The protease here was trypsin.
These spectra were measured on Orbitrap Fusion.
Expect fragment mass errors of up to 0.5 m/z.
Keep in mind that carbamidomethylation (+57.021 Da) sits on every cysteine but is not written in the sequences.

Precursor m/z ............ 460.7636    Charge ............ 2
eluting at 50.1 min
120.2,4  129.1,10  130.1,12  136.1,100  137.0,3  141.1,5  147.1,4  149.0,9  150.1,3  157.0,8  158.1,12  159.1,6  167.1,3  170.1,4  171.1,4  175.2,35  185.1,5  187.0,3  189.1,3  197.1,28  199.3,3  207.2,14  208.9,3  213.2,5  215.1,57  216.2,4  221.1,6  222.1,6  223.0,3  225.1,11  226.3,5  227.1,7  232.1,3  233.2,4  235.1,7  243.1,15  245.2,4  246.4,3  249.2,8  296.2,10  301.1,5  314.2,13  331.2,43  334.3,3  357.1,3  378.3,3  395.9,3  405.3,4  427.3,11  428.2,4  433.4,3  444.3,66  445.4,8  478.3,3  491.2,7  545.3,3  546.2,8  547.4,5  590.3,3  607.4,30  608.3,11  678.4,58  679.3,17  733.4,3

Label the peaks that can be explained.
175.2 = y1, 331.2 = y3, 444.3 = y4, 607.4 = y5, 678.4 = y6, 243.1 = b2, 314.2 = b3, 157.0 = y1-18, 158.1 = y1-17, 427.3 = y4-17, 225.1 = b2-18, 296.2 = b3-18, 215.1 = a2, 136.1 = imm(Y), 428.2 = y4-17 isotope, 445.4 = y4 isotope, 608.3 = y5 isotope, 679.3 = y6 isotope

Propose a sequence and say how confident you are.
ELAYLGVR (almost certain, 99%)

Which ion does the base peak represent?
The signal at m/z 136.1 corresponds to imm(Y), namely the immonium ion of tyrosine.

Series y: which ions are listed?
y1, y3, y4, y5 and y6.